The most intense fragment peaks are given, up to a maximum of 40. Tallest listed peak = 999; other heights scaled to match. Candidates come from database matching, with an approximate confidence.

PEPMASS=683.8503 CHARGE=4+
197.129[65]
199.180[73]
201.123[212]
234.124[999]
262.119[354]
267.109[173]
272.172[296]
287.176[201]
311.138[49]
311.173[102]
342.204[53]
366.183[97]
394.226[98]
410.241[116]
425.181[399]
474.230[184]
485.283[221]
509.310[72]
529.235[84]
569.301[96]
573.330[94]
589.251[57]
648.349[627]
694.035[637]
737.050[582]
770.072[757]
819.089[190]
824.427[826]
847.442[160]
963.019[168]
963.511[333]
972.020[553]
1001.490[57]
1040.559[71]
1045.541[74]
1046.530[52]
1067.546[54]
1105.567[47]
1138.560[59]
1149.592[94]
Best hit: NFYVEHPEVARLTPYEVDELRR 90%
PTMs: none
Error: +0.1 ppm
Explained intensity: 72%
Bond coverage: 7 of 21
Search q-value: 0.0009
From protein: Probable ATP-dependent RNA helicase DDX17 (Ddx17, Q501J6)
Species: Mus musculus
Explained peaks:
197.129[65] "n/a"
199.180[73] "n/a"
201.123[212] "n/a"
234.124[999] "a2+"
262.119[354] "b2+"
267.109[173] "int(EH)"
272.172[296] "n/a"
287.176[201] "y4++"
311.138[49] "int(FY)"
311.173[102] "n/a"
342.204[53] "n/a"
366.183[97] "n/a"
394.226[98] "y6++"
410.241[116] "n/a"
425.181[399] "b3+"
474.230[184] "n/a"
485.283[221] "n/a"
509.310[72] "n/a"
529.235[84] "n/a"
569.301[96] "n/a"
573.330[94] "n/a"
589.251[57] "n/a"
648.349[627] "y16+++"
694.035[637] "y17+++"
737.050[582] "y18+++"
770.072[757] "y19+++"
819.089[190] "n/a"
824.427[826] "y20+++"
847.442[160] "n/a"
963.019[168] "y16-H2O++"
963.511[333] "y16-NH3++"
972.020[553] "y16++"
1001.490[57] "n/a"
1040.559[71] "y17++"
1045.541[74] "n/a"
1046.530[52] "n/a"
1067.546[54] "n/a"
1105.567[47] "n/a"
1138.560[59] "n/a"
1149.592[94] "n/a"

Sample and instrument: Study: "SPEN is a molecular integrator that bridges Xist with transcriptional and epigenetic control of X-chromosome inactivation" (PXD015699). Sample from Mus musculus. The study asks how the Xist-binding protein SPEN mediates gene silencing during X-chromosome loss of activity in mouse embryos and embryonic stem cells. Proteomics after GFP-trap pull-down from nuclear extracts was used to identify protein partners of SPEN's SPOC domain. Sample details: material: nuclear extract; extract: GFP-trap immunoprecipitate. Protein digestion was performed with trypsin. How were the spectra acquired? On Q Exactive HF-X, using HCD.